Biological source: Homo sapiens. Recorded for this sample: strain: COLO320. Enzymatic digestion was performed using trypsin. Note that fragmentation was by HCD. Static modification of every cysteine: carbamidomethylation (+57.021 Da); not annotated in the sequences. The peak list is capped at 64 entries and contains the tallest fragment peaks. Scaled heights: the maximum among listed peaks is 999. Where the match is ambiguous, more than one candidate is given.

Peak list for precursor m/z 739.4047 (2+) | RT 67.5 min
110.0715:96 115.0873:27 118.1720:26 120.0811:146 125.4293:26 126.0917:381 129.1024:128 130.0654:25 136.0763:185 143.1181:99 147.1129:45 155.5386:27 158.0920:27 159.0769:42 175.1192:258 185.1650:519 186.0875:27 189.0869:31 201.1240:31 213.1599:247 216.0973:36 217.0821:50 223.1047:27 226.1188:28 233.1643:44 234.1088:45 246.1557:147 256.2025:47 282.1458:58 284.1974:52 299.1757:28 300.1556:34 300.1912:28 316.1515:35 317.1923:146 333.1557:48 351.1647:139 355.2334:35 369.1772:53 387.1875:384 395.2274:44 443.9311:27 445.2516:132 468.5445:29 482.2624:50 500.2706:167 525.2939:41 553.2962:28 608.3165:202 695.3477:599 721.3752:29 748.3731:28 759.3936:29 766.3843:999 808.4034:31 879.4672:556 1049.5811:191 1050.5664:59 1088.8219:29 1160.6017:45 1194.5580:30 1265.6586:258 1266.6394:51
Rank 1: LVSEK[Acetyl]LASYQAAR (0.99)
Modifications: acetylation on K5
Theoretical neutral mass: 1476.7936 Da
Error: +0.8 ppm
Share of listed intensity explained: 81%
Bond coverage: 11 of 12
Protein: Myc proto-oncogene protein (MYC, P01106)
Observed mass: 1476.795 Da
Residues whose order the peaks leave open: L1-V2
Peak identities: y1+ +R at 175.1192, y2+ +A at 246.1557, y3+ +A at 317.1923, y4+ +Q at 445.2516, y5+ +Y at 608.3165, y6+ +S at 695.3477, y7+ +A at 766.3843, y8+ +L at 879.4672, y9+ +K[Acetyl] at 1049.5811, y9++ at 525.2939, y11+ +SE at 1265.6586, b2+ +LV at 213.1599, b3+ +S at 300.1912, y1-NH3+ at 158.0920, y7-H2O+ at 748.3731, y10-H2O+ at 1160.6017, a2+ at 185.1650, AS internal at 159.0769, SE-CO internal at 189.0869, SE internal at 217.0821, K[Acetyl]L-CO internal at 256.2025, EK[Acetyl]-H2O internal at 282.1458, K[Acetyl]L internal at 284.1974, EK[Acetyl] internal at 300.1556, VSE internal at 316.1515, K[Acetyl]LA internal at 355.2334, SEK[Acetyl]-H2O internal at 369.1772, SEK[Acetyl] internal at 387.1875, SEK[Acetyl]L internal at 500.2706, imm. K(ac)-NH3 at 126.0917, imm. Y at 136.0763, imm. K(ac) at 143.1181